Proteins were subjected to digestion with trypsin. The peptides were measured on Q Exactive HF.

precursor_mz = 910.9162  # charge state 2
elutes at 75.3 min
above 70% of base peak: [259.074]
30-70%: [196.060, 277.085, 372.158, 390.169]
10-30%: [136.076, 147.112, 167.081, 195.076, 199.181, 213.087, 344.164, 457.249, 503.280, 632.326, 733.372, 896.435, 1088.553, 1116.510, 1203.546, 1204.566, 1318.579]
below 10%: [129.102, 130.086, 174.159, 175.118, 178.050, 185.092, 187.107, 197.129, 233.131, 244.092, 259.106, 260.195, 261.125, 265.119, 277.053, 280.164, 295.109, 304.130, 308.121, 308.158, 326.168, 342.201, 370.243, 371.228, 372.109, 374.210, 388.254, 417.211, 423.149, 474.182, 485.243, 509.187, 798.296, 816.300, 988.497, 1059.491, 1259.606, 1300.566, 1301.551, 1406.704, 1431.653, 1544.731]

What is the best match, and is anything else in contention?
* EM(+15.99)LIDSGYYTEDQIK (confidence 99%)

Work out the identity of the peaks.
y1+ (147.112); y2+ (260.195); y3+ (388.254); y4+ (503.280); y5+ (632.326); y6+ (733.372); y7+ (896.435); y8+ (1059.491); y9+ (1116.510); y10+ (1203.546); y12+ (1431.653); y13+ (1544.731); b2+ (277.085); b3+ (390.169); y1-H2O+ (129.102); y1-NH3+ (130.086); y3-H2O+ (370.243); y3-NH3+ (371.228); y11-NH3+ (1301.551); b2-CH4SO+ (213.087); b2-H2O+ (259.074); b3-CH4SO+ (326.168); b3-H2O+ (372.158); b4-H2O+ (485.243); internal-M(+15.99)L-CO (233.131); internal-DQ (244.092); internal-M(+15.99)L (261.125); internal-YT (265.119); internal-SGY (308.121); internal-LID (342.201); internal-M(+15.99)LI (374.210); internal-DSGY (423.149); internal-TEDQ (474.182); internal-YTED (509.187); imm. Y (136.076); y10+ isotope (1204.566)

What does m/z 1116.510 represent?
For m/z 1116.510, the assignment is y9+: the last 9 residues (GYYTEDQIK), charge 1+.